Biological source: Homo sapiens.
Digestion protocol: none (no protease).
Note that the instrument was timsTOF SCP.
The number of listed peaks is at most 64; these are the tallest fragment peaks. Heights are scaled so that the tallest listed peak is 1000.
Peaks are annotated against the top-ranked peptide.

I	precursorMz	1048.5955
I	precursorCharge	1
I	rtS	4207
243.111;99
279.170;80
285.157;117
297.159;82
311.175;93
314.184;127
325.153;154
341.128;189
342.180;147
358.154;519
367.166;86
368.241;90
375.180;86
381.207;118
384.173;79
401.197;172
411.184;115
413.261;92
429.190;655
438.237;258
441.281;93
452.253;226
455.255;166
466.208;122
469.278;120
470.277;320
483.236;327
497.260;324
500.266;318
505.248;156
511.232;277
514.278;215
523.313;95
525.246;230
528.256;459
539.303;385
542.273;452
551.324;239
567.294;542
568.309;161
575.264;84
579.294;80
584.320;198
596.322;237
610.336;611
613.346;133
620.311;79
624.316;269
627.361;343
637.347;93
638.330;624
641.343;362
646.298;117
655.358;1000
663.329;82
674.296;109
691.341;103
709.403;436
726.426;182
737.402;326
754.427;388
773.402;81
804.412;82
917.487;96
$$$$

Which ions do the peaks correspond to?
470.277 b(4)
584.320 b(5)
655.358 b(6)
754.427 b(7)
917.487 b(8)
567.294 b(5)-NH3
637.347 b(6)-H2O
638.330 b(6)-NH3
737.402 b(7)-NH3
627.361 a(6)
726.426 a(7)
243.111 int(GNA)
285.157 int(NAV)
342.180 int(GNAV)
358.154 int(WGN)
429.190 int(WGNA)

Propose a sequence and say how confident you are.
LLWGNAVYL
Reliability: 99%